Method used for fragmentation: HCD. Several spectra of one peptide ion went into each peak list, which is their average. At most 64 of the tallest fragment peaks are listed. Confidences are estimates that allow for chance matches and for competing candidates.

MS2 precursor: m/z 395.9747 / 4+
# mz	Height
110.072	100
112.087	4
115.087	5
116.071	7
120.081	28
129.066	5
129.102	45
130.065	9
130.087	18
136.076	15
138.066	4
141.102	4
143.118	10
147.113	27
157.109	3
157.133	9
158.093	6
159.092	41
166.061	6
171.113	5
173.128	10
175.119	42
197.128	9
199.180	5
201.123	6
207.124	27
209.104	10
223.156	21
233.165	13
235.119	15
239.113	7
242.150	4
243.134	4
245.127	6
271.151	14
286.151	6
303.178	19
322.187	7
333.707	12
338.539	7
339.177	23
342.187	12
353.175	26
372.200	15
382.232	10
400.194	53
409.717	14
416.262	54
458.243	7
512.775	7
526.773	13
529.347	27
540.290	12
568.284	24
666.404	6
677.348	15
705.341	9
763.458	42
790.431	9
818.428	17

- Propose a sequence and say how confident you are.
  * RNEPAHLPHILQR 99%

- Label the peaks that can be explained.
  110.072	H immonium
112.087	R-NH3 immonium
157.109	y1-H2O
158.093	y1-NH3
175.119	y1
207.124	internal-PH-CO
209.104	internal-AH
235.119	internal-PH
242.150	internal-LQ
271.151	b2
286.151	y2-NH3
303.178	y2
322.187	internal-AHL
333.707	y5^2
338.539	y8^3
353.175	b6^2
372.200	a3
382.232	y6^2
400.194	b3
409.717	b7^2
416.262	y3
458.243	b8^2
526.773	b9^2
529.347	y4
540.290	a5
568.284	b5
666.404	y5
677.348	a6
705.341	b6
763.458	y6
790.431	a7
818.428	b7

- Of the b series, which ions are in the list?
  b2, b3, b5, b6, b7, b8 and b9.

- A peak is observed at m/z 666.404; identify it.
  m/z: 666.404 | Ion: y5 | Description: the last 5 residues (HILQR), charge 1+

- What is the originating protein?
  3'-5' ssDNA/RNA exonuclease TatD (tatD, P27859), residues 220 to 232.

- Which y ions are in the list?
  y1, y2, y3, y4, y5, y6 and y8.